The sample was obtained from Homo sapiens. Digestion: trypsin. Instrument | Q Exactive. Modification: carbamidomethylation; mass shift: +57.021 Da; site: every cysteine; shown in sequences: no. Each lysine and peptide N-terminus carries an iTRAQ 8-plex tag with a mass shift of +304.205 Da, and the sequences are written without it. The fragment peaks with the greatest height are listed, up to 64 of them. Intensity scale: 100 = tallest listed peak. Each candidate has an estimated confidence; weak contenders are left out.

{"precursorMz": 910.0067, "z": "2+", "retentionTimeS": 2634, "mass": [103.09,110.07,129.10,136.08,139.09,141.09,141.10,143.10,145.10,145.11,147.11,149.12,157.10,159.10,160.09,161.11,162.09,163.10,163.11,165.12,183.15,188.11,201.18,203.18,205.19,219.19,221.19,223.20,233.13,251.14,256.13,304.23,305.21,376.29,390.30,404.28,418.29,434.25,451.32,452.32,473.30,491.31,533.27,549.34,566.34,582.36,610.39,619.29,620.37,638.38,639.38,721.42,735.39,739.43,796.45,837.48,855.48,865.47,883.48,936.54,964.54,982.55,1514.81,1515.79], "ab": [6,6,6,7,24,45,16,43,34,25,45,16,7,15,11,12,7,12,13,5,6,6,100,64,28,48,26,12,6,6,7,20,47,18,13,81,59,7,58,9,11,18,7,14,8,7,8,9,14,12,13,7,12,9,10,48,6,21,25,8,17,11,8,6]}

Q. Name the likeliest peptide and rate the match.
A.
1. VSFTGSVPTGMK, 90%

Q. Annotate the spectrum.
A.
404.28: b1+
451.32: y1+
837.48: y5+
305.21: intact tag
883.48: b6+
865.47: b6-H2O+
376.29: a1+
491.31: b2+
964.54: b7-H2O+
620.37: b3-H2O+
639.38: y3+
638.38: b3+
473.30: b2-H2O+
982.55: b7+
796.45: b5+
739.43: b4+
936.54: y6+
610.39: a3+
721.42: b4-H2O+
256.13: internal-PTG
582.36: y2+
855.48: a6+

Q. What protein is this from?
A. 4-trimethylaminobutyraldehyde dehydrogenase (ALDH9A1, P49189), residues 228 to 239.

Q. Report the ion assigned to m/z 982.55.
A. It is b7+ at m/z 982.55: the first 7 residues (VSFTGSV), charge 1+.

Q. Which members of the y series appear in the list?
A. y1, y2, y3, y5 and y6.